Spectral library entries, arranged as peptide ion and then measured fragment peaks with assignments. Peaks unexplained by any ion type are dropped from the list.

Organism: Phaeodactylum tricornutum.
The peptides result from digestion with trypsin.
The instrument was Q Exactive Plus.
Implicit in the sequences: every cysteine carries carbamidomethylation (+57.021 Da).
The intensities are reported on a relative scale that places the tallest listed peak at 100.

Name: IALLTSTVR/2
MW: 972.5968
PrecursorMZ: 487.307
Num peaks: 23
72.081 12 imm. V
74.061 2 imm. T
86.097 100 imm. L/I
157.133 26 a2
158.092 2 y1-NH3
173.128 2 int. TV-CO
175.119 11 y1
185.128 38 b2
187.144 4 int. LT-CO
199.180 9 int. LL-CO
201.123 2 int. TV
215.139 3 int. LT
227.175 3 int. LL
257.161 2 y2-NH3
298.212 9 b3
386.241 2 y7-H2O 2+
462.266 7 y4
545.305 2 y5-H2O
563.314 28 y5
658.386 2 y6-H2O
676.398 22 y6
789.481 20 y7
860.517 11 y8
Probability correct: 99%

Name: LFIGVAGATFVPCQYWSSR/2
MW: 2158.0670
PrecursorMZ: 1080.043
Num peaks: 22
159.091 14 imm. W
171.113 6 int. IG
175.119 13 y1
228.134 9 int. GVA
230.113 8 int. GAT
233.164 23 a2
261.159 28 b2
270.181 16 int. IGV
318.181 10 int. FIG
417.249 10 int. FIGV
431.266 7 b4
1066.444 7 y8-NH3
1083.468 100 y8
1182.532 26 y9
1329.602 22 y10
1430.643 31 y11
1501.680 10 y12
1502.677 15 y12 iso1
1541.676 4 y13-NH3
1558.708 46 y13
1629.758 37 y14
1785.842 12 y16
Probability correct: 99%